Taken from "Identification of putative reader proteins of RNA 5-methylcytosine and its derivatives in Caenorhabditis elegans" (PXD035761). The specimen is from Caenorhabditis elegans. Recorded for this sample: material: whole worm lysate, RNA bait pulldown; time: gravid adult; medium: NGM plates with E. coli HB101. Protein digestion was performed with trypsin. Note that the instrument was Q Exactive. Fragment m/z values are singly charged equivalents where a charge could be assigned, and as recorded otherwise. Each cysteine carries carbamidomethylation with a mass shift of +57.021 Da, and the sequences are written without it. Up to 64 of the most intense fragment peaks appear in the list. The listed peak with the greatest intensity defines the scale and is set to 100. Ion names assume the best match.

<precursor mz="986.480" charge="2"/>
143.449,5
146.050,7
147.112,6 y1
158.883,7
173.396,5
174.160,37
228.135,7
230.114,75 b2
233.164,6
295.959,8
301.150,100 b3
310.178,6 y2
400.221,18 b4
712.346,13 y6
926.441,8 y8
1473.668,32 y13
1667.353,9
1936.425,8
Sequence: TQAVVDGEFVDVSLSDYK [good, 90%]
PTMs: none; Elemental formula: C87H134N20O32; Monoisotopic mass: 1970.9473 Da; Share of listed intensity explained: 72%; Protein: Peroxiredoxin prdx-2 (prdx-2, A0A0K3AUJ9); Location: 21-38; Observed mass: 1970.945 Da; Residues whose order the peaks leave open: T1-Q2, D6-V10, D11-V12, S13-D16